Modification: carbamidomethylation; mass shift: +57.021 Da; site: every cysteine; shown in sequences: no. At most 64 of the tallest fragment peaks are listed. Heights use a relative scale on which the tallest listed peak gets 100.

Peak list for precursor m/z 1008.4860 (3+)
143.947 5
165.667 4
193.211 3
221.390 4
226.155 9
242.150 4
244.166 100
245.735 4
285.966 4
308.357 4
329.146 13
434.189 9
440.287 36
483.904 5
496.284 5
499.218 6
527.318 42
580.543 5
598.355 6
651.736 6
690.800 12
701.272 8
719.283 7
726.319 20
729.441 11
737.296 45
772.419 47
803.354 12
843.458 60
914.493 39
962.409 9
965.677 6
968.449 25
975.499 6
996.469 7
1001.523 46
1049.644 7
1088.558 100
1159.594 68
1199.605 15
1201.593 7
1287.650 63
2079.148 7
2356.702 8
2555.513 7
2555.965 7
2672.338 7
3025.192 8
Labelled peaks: y2 = 244.166, y4 = 440.287, y5 = 527.318, y6 = 598.355, y8 = 772.419, y9 = 843.458, y10 = 914.493, y11 = 1001.523, y12 = 1088.558, y13 = 1159.594, y14 = 1287.650, y26^2+ = 1201.593, b5 = 434.189, b8 = 737.296, b11 = 962.409, y2-H2O = 226.155, b4-H2O = 329.146, b8-H2O = 719.283, int(LQ) = 242.150
Possible identities:
#1 TSSASTSDPAGPSYAAATLQASSAASSASPVPK (confidence 90%)
Modifications: none | Elemental formula: C126H203N35O51 | Calculated monoisotopic mass: 3022.4367 Da | Share of listed intensity explained: 76% | Species: Mus musculus | Residues whose order the peaks leave open: T1-S5, T6-S7, P9-G11, P12-L19, P30-V31, P32-K33

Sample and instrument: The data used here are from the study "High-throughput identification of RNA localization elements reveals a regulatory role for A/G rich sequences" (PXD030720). Origin (species): Mus musculus. Experimental condition: material: RNA pull-down eluate from differentiated neuronal cell lysate; extract: desthiobiotinylated RNA affinity purification. The protease used was trypsin. Measured on Q Exactive HF. Multiply charged fragments may be listed at their singly charged m/z, since the data were charge-deconvoluted.